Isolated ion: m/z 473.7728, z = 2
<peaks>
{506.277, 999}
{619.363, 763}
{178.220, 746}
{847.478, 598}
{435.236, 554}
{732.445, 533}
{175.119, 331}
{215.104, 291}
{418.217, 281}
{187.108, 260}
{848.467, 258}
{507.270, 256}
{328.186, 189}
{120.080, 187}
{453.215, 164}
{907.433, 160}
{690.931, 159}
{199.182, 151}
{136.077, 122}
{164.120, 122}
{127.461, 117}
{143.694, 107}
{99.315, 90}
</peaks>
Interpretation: VDLLAPYR [almost certain]
PTMs: none; Calculated monoisotopic mass: 945.5284 Da; Precursor error: +2.8 ppm; Share of listed intensity explained: 66%; Cleavages seen: 6 of 7; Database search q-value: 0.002; Peptide ends: one end was not made by the enzyme; Order taken from the database: P6-Y7
Annotated peaks: imm. Y 136.077 | y(1) 175.119 | a(2) 187.108 | b(2) 215.104 | b(3) 328.186 | y(3)-17 418.217 | y(3) 435.236 | y(4) 506.277 | y(5) 619.363 | y(6) 732.445 | y(7) 847.478

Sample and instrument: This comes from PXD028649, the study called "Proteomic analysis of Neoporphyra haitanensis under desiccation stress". organism=Pyropia haitanensis. Recorded for this sample: material: thalli; treatment: hydrated (control). Peptides were generated by digestion with trypsin. Instrument: Orbitrap Fusion Lumos (fragmentation by HCD).